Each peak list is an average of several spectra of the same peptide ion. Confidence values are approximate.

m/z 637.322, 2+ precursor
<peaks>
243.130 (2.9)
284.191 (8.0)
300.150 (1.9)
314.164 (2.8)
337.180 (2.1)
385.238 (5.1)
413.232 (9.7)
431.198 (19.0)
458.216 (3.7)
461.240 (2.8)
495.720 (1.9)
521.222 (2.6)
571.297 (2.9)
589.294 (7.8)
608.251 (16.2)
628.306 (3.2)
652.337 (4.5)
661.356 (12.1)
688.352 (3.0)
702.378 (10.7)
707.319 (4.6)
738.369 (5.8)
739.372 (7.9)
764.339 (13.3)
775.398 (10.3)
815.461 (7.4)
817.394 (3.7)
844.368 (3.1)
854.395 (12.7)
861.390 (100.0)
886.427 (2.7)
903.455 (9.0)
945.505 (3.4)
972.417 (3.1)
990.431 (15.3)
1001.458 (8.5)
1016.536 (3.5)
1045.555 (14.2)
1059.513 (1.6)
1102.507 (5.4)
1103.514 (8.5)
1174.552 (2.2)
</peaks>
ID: VALEPGVSC[+57.0215]WR
Match confidence: firm
PTMs: carbamidomethylation on C9; Chemical formula: C56H88N16O16S; Share of listed intensity explained: 60%; Bonds covered: 8 of 10; Order not shown by the fragments: C9-R11
Peak assignments:
y(7) 861.390
y(7)++ 431.198
y(4) 608.251
y(8) 990.431
y(6) 764.339
b(4) 413.232
y(9) 1103.514
b(3) 284.191
a(4) 385.238
y(5) 707.319
p-H2O++ 628.306
y(7)-NH3 844.368
y(8)-H2O 972.417
int(LE) 243.130
int(ALE) 314.164
y(3) 521.222
y(10) 1174.552
y(8)++ 495.720

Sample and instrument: Source organism: Zea mays. Acquired with CID fragmentation.